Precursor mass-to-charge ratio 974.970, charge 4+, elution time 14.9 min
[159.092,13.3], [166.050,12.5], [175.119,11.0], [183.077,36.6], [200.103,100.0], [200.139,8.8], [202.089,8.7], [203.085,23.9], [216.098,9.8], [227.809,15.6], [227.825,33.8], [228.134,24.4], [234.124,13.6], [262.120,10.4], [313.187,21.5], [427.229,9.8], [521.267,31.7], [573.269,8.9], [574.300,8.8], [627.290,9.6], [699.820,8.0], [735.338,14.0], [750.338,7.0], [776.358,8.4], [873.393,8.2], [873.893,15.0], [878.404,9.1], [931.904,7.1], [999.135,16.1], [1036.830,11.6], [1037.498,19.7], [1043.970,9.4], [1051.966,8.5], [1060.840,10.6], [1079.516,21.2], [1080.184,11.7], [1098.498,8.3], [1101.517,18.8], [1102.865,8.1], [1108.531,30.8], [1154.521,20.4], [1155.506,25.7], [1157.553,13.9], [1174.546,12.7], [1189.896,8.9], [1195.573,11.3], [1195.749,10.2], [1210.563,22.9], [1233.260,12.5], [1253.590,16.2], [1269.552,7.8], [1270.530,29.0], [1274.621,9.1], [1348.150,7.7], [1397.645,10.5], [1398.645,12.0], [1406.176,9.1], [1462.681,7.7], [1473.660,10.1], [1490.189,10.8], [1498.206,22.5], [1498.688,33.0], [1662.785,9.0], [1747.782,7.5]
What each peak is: y1 +R 175.119, y5 521.267, y7 +NN[Deamidated] 750.338, y9 +GA 878.404, y11 +GY 1098.498, y12 +G 1155.506, y13 +D 1270.530, y14 +K 1398.645, y14++ 699.820, y15++ +A 735.338, y17++ +YN 873.893, y20++ +QLD 1051.966, y21++ +V 1101.517, y23++ +AF 1210.563, y24++ +K 1274.621, y25++ +F 1348.150, y27++ +DN 1462.681, y28++ +A 1498.206, y28+++ 999.135, y29+++ +I 1036.830, y31+++ +GA 1079.516, y32+++ +S 1108.531, y33+++ +F 1157.553, y34+++ +N 1195.573, y35+++ +L 1233.260, b2 +AQ 200.103, b3 +L 313.187, b4 +N 427.229, b5 +F 574.300, b2-NH3 183.077, internal-KA 200.139, internal-SGA 216.098, internal-LN 228.134, internal-NF-CO 234.124, internal-NF 262.120
Rank 1: AQLNFSGAIADNFKAFVQLDYNAKDGGYGANN[Deamidated]GSTTR
Assignment confidence: 0.90
Lower-ranked matches: AQLNFSGAIADNFKAFVQLDYNAKDGGYGAN[Deamidated]NGSTTR - 0.05
Localization is not certain.
Monoisotopic mass: 3895.8402 Da | Order not shown by the fragments: A1-Q2, G7-A8, D11-N12, A15-F16, Q18-D20, Y21-N22, G27-Y28, G29-A30, N31-N32, G33-T36

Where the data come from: The sample comes from Campylobacter jejuni. The sample: material: bacterial colonies isolated from retail chicken meat; medium: selective agar, microaerobic, 37 °C; extract: whole-cell lysate, in-gel trypsin digest. Protein cleavage by trypsin. Instrument = Orbitrap Exploris 240.